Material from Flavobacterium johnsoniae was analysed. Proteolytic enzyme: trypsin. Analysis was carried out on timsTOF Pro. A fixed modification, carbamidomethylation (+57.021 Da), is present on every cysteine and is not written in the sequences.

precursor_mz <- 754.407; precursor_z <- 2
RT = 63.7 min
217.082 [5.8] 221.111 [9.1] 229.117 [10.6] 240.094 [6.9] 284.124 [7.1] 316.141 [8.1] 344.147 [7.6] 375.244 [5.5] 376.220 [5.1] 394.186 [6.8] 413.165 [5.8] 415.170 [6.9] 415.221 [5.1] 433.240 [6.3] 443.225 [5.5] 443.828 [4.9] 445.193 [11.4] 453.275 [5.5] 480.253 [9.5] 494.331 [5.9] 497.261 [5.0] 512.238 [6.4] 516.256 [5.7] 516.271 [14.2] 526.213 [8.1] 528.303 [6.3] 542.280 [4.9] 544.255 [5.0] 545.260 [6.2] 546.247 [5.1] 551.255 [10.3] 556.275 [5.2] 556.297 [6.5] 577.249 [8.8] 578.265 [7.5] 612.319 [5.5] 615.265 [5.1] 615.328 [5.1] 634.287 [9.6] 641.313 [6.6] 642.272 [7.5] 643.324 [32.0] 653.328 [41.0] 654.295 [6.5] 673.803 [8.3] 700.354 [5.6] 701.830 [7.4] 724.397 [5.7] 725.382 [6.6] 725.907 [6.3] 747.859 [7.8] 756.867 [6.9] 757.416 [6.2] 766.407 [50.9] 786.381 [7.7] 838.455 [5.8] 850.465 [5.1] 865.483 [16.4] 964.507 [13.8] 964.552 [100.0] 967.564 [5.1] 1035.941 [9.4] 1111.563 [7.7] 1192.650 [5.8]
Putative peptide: SLDEVVVIGYGTQK (high)
PTMs: none
Elemental formula: C67H110N16O23
Calculated monoisotopic mass: 1506.7930 Da
Bond coverage: 8 of 13
Protein: TonB-linked outer membrane protein, SusC/RagA family (SAMN05444388_105177, A0A1M5NZ50)
Neutral mass: 1506.799 Da
Order not fixed by the main ion series: S1-D3, G9-Y10, T12-K14
Peaks accounted for: int(LD) 229.117; int(DEV) 344.147; y3 376.220; y4 433.240; b4 445.193; b5 544.255; b6 643.324; y6 653.328; b7-H2O 724.397; y7 766.407; y8 865.483; y9 964.552; y11 1192.650